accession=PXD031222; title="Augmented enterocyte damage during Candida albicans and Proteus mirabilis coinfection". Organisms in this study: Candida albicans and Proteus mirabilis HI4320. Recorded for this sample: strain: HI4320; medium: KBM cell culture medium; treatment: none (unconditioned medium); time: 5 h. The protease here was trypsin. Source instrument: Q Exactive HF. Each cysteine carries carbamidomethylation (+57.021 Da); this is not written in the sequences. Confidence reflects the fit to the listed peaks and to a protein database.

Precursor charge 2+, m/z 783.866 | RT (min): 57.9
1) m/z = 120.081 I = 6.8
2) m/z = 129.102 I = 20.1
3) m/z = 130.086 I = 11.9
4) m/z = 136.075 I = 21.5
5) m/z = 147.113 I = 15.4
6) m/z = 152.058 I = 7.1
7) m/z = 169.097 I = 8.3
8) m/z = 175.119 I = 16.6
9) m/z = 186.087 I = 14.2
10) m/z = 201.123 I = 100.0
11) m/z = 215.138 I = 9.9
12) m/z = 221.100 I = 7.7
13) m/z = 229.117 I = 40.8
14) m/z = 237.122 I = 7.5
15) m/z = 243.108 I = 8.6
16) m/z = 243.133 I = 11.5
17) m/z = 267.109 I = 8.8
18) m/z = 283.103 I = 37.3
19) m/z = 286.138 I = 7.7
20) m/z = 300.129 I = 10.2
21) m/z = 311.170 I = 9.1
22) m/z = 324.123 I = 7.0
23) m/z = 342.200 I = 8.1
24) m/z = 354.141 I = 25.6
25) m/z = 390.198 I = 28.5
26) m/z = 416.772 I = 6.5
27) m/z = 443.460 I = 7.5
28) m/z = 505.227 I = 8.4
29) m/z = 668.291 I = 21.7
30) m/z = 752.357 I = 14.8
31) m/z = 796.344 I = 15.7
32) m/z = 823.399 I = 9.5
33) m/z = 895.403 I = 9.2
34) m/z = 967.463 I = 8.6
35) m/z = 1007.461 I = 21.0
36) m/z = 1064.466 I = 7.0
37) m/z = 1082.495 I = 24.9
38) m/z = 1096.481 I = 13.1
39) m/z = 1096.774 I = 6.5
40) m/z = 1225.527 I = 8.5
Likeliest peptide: DIIESNVQYDAGDK (confident)
Molecular formula: C66H103N17O27
Monoisotopic mass: 1565.7209 Da
Intensity explained: 54%
Bond coverage: 9 of 13
Species: Proteus mirabilis
Observed mass: 1565.717 Da
Fragment matches: 147.11 -> y1 | 390.20 -> y4 | 505.23 -> y5 | 668.29 -> y6 | 796.34 -> y7 | 895.40 -> y8 | 1096.48 -> y10 | 1225.53 -> y11 | 229.12 -> b2 | 342.20 -> b3 | 129.10 -> y1-H2O | 130.09 -> y1-NH3 | 201.12 -> a2 | 215.14 -> internal IE-CO | 243.13 -> internal IE | 136.08 -> immonium Y